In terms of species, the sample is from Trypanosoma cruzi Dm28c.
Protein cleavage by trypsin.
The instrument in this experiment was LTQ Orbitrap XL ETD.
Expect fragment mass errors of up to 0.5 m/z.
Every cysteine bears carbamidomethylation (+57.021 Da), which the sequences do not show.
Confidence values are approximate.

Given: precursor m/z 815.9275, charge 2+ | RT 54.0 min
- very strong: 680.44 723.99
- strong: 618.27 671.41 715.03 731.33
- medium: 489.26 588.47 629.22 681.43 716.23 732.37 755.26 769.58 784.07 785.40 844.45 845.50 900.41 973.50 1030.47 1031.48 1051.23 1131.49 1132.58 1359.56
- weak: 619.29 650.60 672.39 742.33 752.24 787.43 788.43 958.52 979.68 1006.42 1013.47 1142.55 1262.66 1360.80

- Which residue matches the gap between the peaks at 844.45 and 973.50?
  The separation is 129.05, consistent with glutamate (E) at residue mass 129.04.

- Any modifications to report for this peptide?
  No, none.

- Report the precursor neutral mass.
  From (m/z − 1.00728) × 2 we get 1629.840 Da.

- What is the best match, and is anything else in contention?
  * ALSPMTGEIIESNIR, 0.99

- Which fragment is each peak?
  489.26  y4
618.27  y5
619.29  y5 isotope
671.41  y12-18^2+
680.44  y12^2+
715.03  y13-18^2+
723.99  y13^2+
731.33  y6
732.37  y6 isotope
787.43  b8
844.45  y7
845.50  y7 isotope
900.41  b9
973.50  y8
1030.47  y9
1031.48  y9 isotope
1131.49  y10
1132.58  y10 isotope
1142.55  b11
1262.66  y11
1359.56  y12